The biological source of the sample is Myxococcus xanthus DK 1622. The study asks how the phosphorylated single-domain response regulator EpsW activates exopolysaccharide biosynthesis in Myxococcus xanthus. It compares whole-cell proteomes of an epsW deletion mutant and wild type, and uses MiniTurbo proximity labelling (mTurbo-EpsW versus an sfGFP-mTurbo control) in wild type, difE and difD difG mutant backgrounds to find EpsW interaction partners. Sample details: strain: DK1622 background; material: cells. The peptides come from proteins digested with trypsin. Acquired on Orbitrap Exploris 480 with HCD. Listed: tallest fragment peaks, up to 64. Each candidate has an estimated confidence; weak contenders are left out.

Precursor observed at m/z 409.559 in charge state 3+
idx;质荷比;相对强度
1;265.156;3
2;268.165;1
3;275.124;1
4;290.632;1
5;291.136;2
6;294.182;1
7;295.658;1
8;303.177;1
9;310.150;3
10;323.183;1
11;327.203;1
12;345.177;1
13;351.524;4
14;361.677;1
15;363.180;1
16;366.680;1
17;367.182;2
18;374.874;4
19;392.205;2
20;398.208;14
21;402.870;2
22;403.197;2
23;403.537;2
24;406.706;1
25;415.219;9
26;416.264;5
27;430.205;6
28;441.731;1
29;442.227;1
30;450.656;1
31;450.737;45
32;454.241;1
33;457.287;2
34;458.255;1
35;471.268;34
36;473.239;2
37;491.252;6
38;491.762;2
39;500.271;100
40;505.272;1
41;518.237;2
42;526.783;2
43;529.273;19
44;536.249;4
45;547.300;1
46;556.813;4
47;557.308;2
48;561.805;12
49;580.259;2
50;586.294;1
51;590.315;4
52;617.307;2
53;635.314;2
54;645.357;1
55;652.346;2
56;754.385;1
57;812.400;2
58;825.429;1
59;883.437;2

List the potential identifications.
NIVASRDPQAR
How sure: 0.99
Other candidates: none close

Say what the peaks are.
b3 327.203
y7-NH3(2+) 406.706
y7(2+) 415.219
internal ASRD 430.205
y8-H2O(2+) 441.731
y8-NH3(2+) 442.227
y8(2+) 450.737
y4-NH3 454.241
y4 471.268
y9-NH3(2+) 491.762
y9(2+) 500.271
b10(2+) 526.783
y10(2+) 556.813
y5 586.294
y7-NH3 812.400
y8-NH3 883.437